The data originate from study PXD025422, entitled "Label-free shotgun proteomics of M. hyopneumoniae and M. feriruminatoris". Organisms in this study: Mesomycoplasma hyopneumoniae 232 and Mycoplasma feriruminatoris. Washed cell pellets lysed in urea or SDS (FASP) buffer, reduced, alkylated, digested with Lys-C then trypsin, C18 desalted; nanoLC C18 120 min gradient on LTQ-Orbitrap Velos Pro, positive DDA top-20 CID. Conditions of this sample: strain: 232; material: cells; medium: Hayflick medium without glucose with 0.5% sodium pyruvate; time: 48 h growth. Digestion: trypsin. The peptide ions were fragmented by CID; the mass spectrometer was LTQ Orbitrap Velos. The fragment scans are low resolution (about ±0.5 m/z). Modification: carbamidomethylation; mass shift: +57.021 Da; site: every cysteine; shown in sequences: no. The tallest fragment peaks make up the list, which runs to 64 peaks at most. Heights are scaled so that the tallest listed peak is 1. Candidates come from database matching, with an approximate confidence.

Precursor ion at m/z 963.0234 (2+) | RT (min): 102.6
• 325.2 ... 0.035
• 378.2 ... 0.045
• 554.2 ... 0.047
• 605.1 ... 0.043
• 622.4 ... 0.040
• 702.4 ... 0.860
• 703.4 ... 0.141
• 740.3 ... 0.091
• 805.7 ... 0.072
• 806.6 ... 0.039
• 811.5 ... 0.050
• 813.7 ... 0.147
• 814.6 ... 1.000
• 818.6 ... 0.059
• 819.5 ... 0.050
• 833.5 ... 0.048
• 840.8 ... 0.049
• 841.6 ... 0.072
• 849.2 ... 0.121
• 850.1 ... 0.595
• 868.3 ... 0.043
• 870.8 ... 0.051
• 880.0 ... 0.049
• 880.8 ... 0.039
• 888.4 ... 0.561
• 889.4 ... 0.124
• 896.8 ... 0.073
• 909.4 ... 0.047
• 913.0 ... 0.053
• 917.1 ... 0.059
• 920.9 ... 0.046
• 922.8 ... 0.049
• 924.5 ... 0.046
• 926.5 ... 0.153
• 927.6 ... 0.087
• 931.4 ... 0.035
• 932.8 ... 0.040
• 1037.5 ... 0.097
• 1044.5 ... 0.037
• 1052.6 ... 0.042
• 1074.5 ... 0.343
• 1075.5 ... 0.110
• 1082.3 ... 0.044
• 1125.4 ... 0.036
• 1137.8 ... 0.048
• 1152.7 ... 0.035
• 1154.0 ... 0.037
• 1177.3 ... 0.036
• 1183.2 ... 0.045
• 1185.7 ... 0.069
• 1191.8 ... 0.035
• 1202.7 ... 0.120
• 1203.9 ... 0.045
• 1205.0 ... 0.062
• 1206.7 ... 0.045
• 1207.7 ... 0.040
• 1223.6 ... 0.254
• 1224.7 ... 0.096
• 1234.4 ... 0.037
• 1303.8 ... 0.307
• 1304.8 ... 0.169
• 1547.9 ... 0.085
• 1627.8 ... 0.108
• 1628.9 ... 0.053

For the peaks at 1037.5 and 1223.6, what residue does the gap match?
A difference of 186.1 is observed; it matches tryptophan (W), residue mass 186.1.

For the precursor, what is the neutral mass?
It comes to 1924.032 Da, via (m/z − 1.00728) × 2.

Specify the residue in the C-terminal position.
Lysine, written K.

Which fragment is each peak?
y14(2+) (814.6), y7 (702.4), y15(2+) (850.1), y8 (888.4), y9 (1074.5), y11 (1303.8), b10 (1223.6), y11 iso1 (1304.8), y7 iso1 (703.4), y8 iso1 (889.4), y10 (1202.7), y9 iso1 (1075.5), y14 (1627.8), b9 (1037.5), b10 iso1 (1224.7), b13 (1547.9), y14 iso1 (1628.9), b8-H2O (833.5), y4 (378.2), b10-NH3 (1206.7), y10 iso1 (1203.9), b10-NH3 iso1 (1207.7), b6 (622.4)

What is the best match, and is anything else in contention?
  LIAPNITQWWPNISGSK: probable

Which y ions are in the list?
y4, y7, y8, y9, y10, y11, y14 and y15.

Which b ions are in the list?
b6, b9, b10 and b13.